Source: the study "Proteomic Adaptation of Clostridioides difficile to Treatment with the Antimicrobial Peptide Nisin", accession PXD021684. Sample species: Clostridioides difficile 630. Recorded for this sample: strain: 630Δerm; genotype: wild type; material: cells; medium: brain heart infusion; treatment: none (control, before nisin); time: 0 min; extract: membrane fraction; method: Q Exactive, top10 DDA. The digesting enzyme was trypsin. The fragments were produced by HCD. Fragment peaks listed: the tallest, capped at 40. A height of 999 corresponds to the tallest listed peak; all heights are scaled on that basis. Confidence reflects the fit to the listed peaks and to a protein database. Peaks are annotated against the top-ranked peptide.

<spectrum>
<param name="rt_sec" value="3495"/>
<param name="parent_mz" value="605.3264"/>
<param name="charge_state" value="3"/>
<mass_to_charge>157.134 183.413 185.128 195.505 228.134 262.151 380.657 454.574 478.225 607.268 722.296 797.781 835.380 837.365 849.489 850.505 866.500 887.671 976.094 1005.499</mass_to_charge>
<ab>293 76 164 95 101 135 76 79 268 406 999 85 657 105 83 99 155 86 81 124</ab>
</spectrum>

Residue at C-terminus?
R, that is, arginine.

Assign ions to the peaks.
722.296: y6; 835.380: y7; 607.268: y5; 157.134: a2; 478.225: y4; 185.128: b2; 262.151: y2; 228.134: int. VQ; 849.489: b9-NH3

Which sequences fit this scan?
AIVQLGNLGIIDESESR
Est. probability: 0.99

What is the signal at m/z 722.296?
The ion observed at m/z 722.296 is y6. It represents the last 6 residues (DESESR), charge 1+.

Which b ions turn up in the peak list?
b2.